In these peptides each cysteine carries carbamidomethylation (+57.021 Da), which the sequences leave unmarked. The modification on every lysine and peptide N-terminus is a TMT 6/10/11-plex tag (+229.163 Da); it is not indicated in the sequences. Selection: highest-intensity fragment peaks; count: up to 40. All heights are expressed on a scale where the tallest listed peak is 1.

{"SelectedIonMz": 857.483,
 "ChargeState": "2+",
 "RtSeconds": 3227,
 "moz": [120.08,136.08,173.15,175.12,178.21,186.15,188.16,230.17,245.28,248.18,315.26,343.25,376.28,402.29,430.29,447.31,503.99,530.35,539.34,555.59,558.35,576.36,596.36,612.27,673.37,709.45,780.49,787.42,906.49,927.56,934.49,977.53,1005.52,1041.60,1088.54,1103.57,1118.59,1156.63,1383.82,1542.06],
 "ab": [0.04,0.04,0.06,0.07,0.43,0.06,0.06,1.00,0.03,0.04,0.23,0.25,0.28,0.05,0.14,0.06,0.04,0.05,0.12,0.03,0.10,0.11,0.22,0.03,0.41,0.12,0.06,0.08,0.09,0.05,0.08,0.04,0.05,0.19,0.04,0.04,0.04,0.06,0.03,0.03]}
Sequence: LSQN[Deamidated]NFALGYK 99%
Modifications: deamidation on N4
Theoretical neutral mass: 1712.9503 Da
Bond coverage: 10 of 10
Measured neutral mass: 1712.951 Da
Residues the ladder does not order: none
Labelled peaks:
| m/z | ion |
|---|---|
| 230.17 | whole tag |
| 673.37 | b4 |
| 376.28 | y1 |
| 343.25 | b1 |
| 315.26 | a1 |
| 596.36 | y3 |
| 1041.60 | y7 |
| 430.29 | b2 |
| 539.34 | y2 |
| 709.45 | y4 |
| 558.35 | b3 |
| 906.49 | a6 |
| 934.49 | b6 |
| 787.42 | b5 |
| 1156.63 | y8 |
| 780.49 | y5 |
| 1005.52 | b7 |
| 530.35 | a3 |
| 402.29 | a2 |
| 927.56 | y6 |
| 977.53 | a7 |
| 120.08 | immonium F |
| 136.08 | immonium Y |

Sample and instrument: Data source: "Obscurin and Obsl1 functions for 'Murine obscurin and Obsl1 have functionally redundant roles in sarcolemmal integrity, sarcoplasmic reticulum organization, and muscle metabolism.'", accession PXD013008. Sample source (organism): Mus musculus. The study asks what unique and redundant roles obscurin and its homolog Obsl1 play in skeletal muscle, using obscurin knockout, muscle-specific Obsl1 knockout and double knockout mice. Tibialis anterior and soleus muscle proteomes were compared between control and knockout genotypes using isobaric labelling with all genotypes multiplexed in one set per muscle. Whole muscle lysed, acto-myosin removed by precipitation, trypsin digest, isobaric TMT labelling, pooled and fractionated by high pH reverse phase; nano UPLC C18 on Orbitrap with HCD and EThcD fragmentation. Experimental condition: run type: fraction series; material: tibialis anterior muscle. The peptides come from proteins digested with trypsin. The instrument was LTQ Orbitrap Elite, and the fragmentation method was HCD.